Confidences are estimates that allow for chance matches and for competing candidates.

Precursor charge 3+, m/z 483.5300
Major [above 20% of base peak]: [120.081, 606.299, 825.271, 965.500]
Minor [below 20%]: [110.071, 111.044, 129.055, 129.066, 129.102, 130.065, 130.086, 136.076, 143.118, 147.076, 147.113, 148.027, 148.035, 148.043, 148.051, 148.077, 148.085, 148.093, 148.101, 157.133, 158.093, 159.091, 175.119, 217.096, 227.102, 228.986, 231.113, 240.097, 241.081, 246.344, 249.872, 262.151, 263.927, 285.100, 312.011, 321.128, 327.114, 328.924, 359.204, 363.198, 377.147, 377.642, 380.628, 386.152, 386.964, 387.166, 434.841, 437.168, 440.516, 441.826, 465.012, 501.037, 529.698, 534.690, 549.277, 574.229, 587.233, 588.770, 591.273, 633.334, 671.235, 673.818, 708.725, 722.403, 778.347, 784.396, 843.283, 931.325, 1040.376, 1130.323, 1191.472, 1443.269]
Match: EQFLDGDGWTSR and a calcium ion in place of two protons (+37.947 Da), position not fixed by the fragments
Reliability: high
Protein: Calreticulin (CALR, P27797)
Protein positions: 25-36
Observed mass: 1447.568 Da
Matched peaks:
ion	m/z
y1	175.119
y2	262.151
y3	363.198
y4	549.277
y5	606.299
y7	778.347
y8	931.325
y10	1191.472
y11³⁺	440.516
b5	671.235
b7	843.283
y1-NH3	158.093
y10-H2O²⁺	587.233
b2-H2O	240.097
b2-NH3	241.081
b3-H2O	387.166
b7-H2O	825.271
immonium F	120.081
immonium W	159.091

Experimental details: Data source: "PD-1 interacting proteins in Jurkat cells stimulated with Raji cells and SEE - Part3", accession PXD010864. Organism(s): Homo sapiens. The proteins underwent trypsin digestion. Instrument used: Orbitrap Fusion Lumos. Where isotope peaks gave a fragment's charge, it was converted to its singly charged m/z.